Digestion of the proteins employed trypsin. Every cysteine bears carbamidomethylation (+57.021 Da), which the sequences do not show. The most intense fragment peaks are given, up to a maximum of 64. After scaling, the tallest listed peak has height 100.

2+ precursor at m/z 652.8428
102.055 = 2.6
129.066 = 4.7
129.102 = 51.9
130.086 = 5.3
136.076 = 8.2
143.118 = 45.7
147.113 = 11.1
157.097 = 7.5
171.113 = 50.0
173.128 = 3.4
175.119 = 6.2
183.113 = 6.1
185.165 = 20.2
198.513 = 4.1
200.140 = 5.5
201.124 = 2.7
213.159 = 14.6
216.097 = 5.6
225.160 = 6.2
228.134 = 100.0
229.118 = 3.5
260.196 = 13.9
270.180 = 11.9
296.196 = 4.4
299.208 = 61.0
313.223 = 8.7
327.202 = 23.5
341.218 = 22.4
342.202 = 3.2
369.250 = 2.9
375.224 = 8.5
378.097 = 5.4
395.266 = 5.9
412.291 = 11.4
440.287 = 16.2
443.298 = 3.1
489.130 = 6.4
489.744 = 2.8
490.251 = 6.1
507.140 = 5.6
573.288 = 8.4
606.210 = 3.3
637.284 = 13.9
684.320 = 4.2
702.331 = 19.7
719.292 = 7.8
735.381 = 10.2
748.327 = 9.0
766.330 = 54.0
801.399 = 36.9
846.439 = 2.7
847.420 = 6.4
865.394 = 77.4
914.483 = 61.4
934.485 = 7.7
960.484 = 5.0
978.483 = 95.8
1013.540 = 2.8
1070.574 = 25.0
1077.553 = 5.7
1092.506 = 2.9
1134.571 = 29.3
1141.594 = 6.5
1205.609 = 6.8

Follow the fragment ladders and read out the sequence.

Taking the precursor at m/z 652.8428 with its charge of 2+, we get a neutral mass of 1303.671 Da.

Take water plus a proton (19.018) as the start and read the y series from the C-terminus:
y1 147.113: +128.095 = K
y2 260.196: +113.083 = L/I
y3 375.224: +115.028 = D
y4 490.251: +115.027 = D
y5 637.284: +147.033 = M(+15.99)
y6 766.330: +129.046 = E
y7 865.394: +99.064 = V
y8 978.483: +113.089 = L/I
y9 1077.553: +99.070 = V
y10 1134.571: +57.018 = G
y11 1205.609: +71.038 = A
Taking the last y ion from MH+ leaves 99.07 = V

Take a proton (1.007) as the start and read the b series from the N-terminus:
b2 171.113: +170.106 = possibly A + V, or G + L/I
b3 228.134: +57.021 = G
b4 327.202: +99.068 = V
b5 440.287: +113.085 = L/I

For the matched peptide, VAGVLVEM[Oxidation]DDLK, the calculated mass is 1303.669 Da. The steps do not tell L from I, so the letters chosen there are not shown by the ladders.

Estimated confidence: 99%
Ions assigned:
147.113 y1
260.196 y2
375.224 y3
490.251 y4
637.284 y5
766.330 y6
865.394 y7
978.483 y8
489.744 y8^2
1077.553 y9
1134.571 y10
1205.609 y11
171.113 b2
228.134 b3
327.202 b4
440.287 b5
129.102 y1-H2O
130.086 y1-NH3
573.288 y5-CH4SO
702.331 y6-CH4SO
801.399 y7-CH4SO
914.483 y8-CH4SO
1070.574 y10-CH4SO
143.118 a2
200.140 a3
299.208 a4
412.291 a5
129.066 internal AG
157.097 internal GV
185.165 internal VL-CO
201.124 internal VE-CO
213.159 internal VL
229.118 internal VE
270.180 internal GVL
341.218 internal AGVL
342.202 internal LVE
369.250 internal GVLV
378.097 internal M[Oxidation]DD
507.140 internal EM[Oxidation]DD
102.055 imm E